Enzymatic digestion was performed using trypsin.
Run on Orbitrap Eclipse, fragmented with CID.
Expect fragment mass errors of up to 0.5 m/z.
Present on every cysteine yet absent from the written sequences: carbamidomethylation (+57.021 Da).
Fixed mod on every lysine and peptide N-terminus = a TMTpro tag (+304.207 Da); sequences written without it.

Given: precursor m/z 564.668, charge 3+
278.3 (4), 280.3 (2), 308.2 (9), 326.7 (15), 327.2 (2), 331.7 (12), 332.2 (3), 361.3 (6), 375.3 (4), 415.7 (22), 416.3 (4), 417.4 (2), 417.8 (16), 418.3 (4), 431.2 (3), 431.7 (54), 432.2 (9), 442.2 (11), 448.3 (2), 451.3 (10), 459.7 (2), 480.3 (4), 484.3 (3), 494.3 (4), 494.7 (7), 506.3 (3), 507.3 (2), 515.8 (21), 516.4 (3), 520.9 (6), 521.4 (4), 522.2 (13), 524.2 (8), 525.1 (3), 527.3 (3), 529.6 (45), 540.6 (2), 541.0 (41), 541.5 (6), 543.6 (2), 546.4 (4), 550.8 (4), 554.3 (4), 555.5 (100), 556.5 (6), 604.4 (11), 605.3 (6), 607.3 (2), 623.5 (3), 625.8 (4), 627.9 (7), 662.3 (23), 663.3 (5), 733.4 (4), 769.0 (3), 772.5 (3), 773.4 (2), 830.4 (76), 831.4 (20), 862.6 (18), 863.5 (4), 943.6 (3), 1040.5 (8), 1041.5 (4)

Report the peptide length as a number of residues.
It contains 13 residues.

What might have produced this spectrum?
HLPPLPAPGVYAR
Reliability: 99%

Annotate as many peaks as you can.
326.7: b3 2+, 331.7: y6 2+, 375.3: b4 2+, 415.7: y8 2+, 431.7: b5 2+, 442.2: b1, 480.3: b6 2+, 515.8: b7 2+, 520.9: y10 2+, 527.3: a2, 555.5: b8-H2O 2+ or b2, 625.8: y12 2+, 662.3: y6, 663.3: y6 isotope, 733.4: y7, 830.4: y8, 831.4: y8 isotope, 862.6: b5, 863.5: b5 isotope, 943.6: y9, 1040.5: y10, 1041.5: y10 isotope

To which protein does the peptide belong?
NADH-quinone oxidoreductase subunit J (J4032_03385, A0ABY3WG93), residues 202 to 214 (shared; other genes: 1).